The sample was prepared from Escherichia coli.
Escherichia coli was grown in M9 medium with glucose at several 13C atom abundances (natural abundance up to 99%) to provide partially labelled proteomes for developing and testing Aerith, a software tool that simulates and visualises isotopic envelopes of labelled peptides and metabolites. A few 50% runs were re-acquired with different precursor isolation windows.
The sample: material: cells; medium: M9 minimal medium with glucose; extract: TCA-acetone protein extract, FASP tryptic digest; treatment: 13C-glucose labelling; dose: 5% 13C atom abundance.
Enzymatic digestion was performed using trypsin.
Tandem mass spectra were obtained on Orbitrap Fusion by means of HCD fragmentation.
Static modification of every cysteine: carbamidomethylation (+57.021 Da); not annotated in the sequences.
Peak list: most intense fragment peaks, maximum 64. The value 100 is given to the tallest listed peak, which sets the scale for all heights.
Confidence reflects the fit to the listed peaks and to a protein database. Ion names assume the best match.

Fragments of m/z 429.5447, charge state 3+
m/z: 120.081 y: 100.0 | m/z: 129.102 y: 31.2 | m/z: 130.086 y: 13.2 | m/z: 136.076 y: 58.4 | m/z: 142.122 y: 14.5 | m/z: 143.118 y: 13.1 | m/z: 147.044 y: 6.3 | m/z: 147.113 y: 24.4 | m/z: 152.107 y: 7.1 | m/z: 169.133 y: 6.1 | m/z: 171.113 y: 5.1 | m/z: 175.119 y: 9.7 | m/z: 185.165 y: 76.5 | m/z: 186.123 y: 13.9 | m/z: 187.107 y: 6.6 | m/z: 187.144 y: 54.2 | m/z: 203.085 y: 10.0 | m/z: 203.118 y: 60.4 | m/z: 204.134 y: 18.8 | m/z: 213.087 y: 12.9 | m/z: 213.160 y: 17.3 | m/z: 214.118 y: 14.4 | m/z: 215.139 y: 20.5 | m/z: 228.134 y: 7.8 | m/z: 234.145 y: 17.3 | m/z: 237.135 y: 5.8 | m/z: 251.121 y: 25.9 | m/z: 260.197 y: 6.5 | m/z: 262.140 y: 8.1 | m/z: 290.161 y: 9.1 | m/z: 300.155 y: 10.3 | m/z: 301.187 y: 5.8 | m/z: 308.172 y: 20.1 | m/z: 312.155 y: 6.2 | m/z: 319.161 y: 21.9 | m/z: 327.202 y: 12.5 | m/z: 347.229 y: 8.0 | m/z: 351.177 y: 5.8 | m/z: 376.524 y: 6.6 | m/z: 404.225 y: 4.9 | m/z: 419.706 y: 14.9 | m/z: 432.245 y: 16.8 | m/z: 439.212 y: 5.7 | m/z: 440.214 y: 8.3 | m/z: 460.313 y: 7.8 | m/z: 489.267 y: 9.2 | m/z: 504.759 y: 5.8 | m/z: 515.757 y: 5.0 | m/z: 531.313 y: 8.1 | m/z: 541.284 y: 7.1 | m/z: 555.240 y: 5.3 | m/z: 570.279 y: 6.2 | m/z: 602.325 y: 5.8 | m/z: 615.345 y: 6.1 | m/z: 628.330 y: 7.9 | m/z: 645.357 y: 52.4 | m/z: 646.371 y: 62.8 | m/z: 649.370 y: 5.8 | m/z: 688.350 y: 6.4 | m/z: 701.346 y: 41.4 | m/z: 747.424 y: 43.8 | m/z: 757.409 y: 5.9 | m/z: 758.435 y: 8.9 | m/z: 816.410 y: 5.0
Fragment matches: immonium F 120.081, y1-H2O 129.102, y1-NH3 130.086, y1 147.113, a2 251.121, y2 262.140, int. AVH 308.172, int. PDV 312.155, y6++ 351.177, y7++ 419.706, int. MAVH 439.212, b8-H2O++ 440.214, y4 489.267, y9++ 504.759, int. PDVQD 555.240, y10++ 570.279, y6 701.346
Possible sequences: {"FMAVHPDVQDK": "99%"}
Modifications: none
Theoretical neutral mass: 1285.6125 Da
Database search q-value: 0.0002